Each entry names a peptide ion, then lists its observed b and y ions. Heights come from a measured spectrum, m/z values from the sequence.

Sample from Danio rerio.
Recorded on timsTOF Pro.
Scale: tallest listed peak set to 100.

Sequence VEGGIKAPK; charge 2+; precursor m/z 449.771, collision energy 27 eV
229.118: 20 = b2
244.166: 17 = y2
286.140: 17 = b3
315.203: 44 = y3
343.161: 21 = b4
443.298: 43 = y4
456.245: 20 = b5
556.382: 23 = y5
584.340: 10 = b6
613.403: 11 = y6
655.377: 31 = b7
670.425: 100 = y7
752.430: 10 = b8
799.467: 27 = y8

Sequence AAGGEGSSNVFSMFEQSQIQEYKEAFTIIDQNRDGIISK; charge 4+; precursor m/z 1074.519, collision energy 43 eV
347.229: 51 = y3
386.167: 13 = b5
443.188: 56 = b6
517.334: 39 = y5
530.221: 69 = b7
617.253: 70 = b8
731.295: 15 = b9
788.462: 100 = y7
810.441: 51 = y14(2+)
830.364: 24 = b10
1030.564: 30 = y9
1184.611: 90 = y20(2+)
1241.153: 25 = y21(2+)

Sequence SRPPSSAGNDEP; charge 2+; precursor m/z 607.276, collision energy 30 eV
341.193: 100 = b3
525.278: 16 = b5
612.310: 66 = b6
683.347: 52 = b7
740.369: 17 = b8
854.411: 64 = b9
969.438: 86 = b10
970.411: 78 = y10
1098.481: 52 = b11

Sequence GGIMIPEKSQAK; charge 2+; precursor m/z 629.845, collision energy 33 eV
218.150: 13 = y2
228.134: 5 = b3
346.208: 6 = y3
359.175: 32 = b4
433.241: 10 = y4
472.259: 10 = b5
561.336: 19 = y5
569.312: 7 = b6
690.378: 6 = y6
787.431: 100 = y7
826.449: 3 = b8
900.515: 28 = y8
1031.555: 7 = y9
1041.540: 3 = b10
1112.577: 4 = b11

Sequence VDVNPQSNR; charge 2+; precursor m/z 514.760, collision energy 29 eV
314.171: 61 = b3
376.194: 100 = y3
428.214: 34 = b4
504.252: 26 = y4
525.267: 53 = b5
601.305: 57 = y5
653.325: 10 = b6
715.348: 43 = y6
814.417: 55 = y7
929.444: 11 = y8

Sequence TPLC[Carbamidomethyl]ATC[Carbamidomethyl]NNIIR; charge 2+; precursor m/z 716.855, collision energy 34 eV
199.108: 12 = b2
288.203: 73 = y2
312.192: 59 = b3
401.287: 26 = y3
472.222: 21 = b4
515.330: 57 = y4
543.260: 47 = b5
629.373: 25 = y5
644.307: 54 = b6
789.404: 65 = y6
804.338: 20 = b7
890.451: 100 = y7
918.381: 21 = b8
961.488: 23 = y8
1121.519: 73 = y9
1234.603: 12 = y10

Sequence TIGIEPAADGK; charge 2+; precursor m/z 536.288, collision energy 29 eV
215.139: 29 = b2
272.160: 28 = b3
319.161: 17 = y3
385.245: 6 = b4
390.198: 29 = y4
461.235: 20 = y5
514.287: 30 = b5
558.288: 67 = y6
687.331: 52 = y7
800.415: 9 = y8
857.436: 100 = y9
970.520: 5 = y10

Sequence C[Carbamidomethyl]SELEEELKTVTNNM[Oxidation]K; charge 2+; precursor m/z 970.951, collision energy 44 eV
248.070: 63 = b2
294.148: 18 = y2
377.113: 58 = b3
408.191: 40 = y3
490.197: 28 = b4
522.234: 16 = y4
619.239: 36 = b5
623.282: 100 = y5
722.350: 41 = y6
748.282: 81 = b6
823.398: 42 = y7
877.324: 8 = b7
951.493: 35 = y8
990.408: 25 = b8
1064.577: 19 = y9
1118.503: 19 = b9
1193.620: 9 = y10
1318.620: 27 = b11
1322.662: 15 = y11
1451.705: 19 = y12

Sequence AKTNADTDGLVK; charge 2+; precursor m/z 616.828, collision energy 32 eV
200.139: 12 = b2
246.181: 35 = y2
301.187: 10 = b3
359.265: 27 = y3
415.230: 30 = b4
416.287: 51 = y4
486.267: 38 = b5
531.314: 16 = y5
601.294: 20 = b6
632.361: 61 = y6
702.342: 16 = b7
747.388: 45 = y7
817.369: 12 = b8
818.425: 30 = y8
874.390: 6 = b9
932.468: 25 = y9
987.474: 13 = b10
1033.516: 100 = y10
1086.543: 16 = b11

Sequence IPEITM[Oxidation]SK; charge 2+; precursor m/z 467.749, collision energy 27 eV
211.144: 9 = b2
234.145: 18 = y2
340.187: 16 = b3
381.180: 20 = y3
453.271: 5 = b4
482.228: 77 = y4
554.318: 4 = b5
595.312: 100 = y5
724.355: 97 = y6
788.386: 4 = b7
821.407: 47 = y7